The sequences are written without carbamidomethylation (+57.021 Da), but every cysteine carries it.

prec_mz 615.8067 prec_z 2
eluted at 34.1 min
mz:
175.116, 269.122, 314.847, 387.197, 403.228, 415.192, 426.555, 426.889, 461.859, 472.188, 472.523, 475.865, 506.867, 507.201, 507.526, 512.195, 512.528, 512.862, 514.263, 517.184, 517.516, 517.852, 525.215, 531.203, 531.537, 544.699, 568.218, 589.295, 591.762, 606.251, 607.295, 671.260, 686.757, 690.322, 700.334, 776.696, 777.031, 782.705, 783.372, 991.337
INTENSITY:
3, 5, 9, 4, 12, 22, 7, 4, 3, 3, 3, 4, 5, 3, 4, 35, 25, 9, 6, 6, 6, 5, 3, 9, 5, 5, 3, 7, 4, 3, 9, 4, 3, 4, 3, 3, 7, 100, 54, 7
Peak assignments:
- 175.116: y1 +R
- 403.228: y3 +VE
- 589.295: y5 +GE
- 415.192: b3 +REE
- 514.263: b4 +V
- 700.334: y6-NH3
- 269.122: b2-NH3
- 387.197: a3
- 607.295: precursor-NH3^2
Assignment: REEVQGEVER
Chance of being right: 99%
PTMs: none; Theoretical neutral mass: 1229.6000 Da; Explained intensity: 17%; Bond coverage: 5 of 9; Protein: CDC48 family ATPase of the AAA+ class (CPM_1373, A0A1N5VHI1); Position in protein: 301-310; Measured neutral mass: 1229.599 Da; Order taken from the database: R1-E3, G6-E7, V8-E9

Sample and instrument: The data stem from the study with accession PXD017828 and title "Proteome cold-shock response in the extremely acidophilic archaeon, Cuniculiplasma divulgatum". The sample was obtained from Cuniculiplasma divulgatum. Recorded for this sample: strain: S5 (JCM 30642T); material: cells; medium: modified DSMZ medium 88. Digest: trypsin.